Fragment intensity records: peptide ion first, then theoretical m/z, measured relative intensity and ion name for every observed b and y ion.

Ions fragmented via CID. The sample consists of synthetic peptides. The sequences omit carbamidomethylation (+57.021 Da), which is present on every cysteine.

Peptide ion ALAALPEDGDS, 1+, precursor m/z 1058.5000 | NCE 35
327.203 1 b4
440.287 4 b5
522.168 2 y5
619.221 100 y6
666.382 2 b7
732.305 17 y7
781.409 5 b8
803.342 4 y8
838.430 4 b9
874.379 5 y9
953.457 43 b10

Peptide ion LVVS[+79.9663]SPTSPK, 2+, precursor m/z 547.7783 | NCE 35
213.160 50 b2
244.166 16 y2
312.228 10 b3
331.198 8 y3
432.245 3 y4
441.702 55 y8^2
479.227 4 b4
491.236 12 y9^2
529.298 39 y5
566.259 2 b5
616.330 12 y6
764.359 3 b7
783.328 36 y7
851.391 4 b8
882.397 100 y8
948.444 2 b9
981.465 3 y9

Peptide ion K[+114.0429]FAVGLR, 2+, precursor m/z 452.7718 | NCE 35
175.119 8 y1
288.203 3 y2
345.224 50 y3
390.214 33 b2
444.293 49 y4
461.251 18 b3
515.330 100 y5
560.319 23 b4
617.341 2 b5
662.398 17 y6
730.425 9 b6

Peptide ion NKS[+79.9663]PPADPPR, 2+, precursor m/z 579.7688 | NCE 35
175.119 3 y1
243.145 6 b2
272.172 1 y2
369.224 100 y3
375.201 1 y7^2
410.144 5 b3
507.196 1 b4
522.747 8 y9^2
555.289 6 y5
652.341 1 y6
675.286 3 b6
749.394 25 y7
790.313 64 b7
916.392 5 y8